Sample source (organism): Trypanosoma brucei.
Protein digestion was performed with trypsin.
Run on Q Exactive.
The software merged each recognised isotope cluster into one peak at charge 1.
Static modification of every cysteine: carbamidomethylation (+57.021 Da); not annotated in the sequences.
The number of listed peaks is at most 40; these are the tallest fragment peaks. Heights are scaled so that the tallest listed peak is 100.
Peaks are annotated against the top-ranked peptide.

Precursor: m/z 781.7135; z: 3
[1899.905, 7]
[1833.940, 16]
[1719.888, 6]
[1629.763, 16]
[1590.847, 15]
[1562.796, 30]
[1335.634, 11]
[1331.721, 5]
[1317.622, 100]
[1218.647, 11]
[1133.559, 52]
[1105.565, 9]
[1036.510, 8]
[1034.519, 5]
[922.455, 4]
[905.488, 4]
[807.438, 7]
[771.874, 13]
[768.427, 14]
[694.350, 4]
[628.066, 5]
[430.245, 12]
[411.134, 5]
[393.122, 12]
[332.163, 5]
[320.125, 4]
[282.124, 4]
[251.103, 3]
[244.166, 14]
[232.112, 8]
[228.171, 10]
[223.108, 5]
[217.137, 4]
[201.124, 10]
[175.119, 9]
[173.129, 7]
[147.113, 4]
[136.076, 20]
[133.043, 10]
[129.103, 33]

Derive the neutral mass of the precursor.
Evaluating 3 × (m/z − 1.00728) gives 2342.119 Da.

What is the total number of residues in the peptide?
Length: 21 residues.

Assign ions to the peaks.
y1 +K 147.113, y2 +P 244.166, y7 768.427, y8 +H 905.488, y9 +E 1034.519, y10 +A 1105.565, y11 +L 1218.647, y12 +I 1331.721, y15 +GTT 1590.847, y16 +E 1719.888, y17 +N 1833.940, b2 +YS 251.103, b3 +C 411.134, y1-H2O 129.103, b3-H2O 393.122, a2 223.108, C(cam) immonium 133.043, Y immonium 136.076

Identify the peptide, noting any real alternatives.
YSCVNEGTTILAEHPQGELPK, 0.99

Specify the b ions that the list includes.
b2 and b3.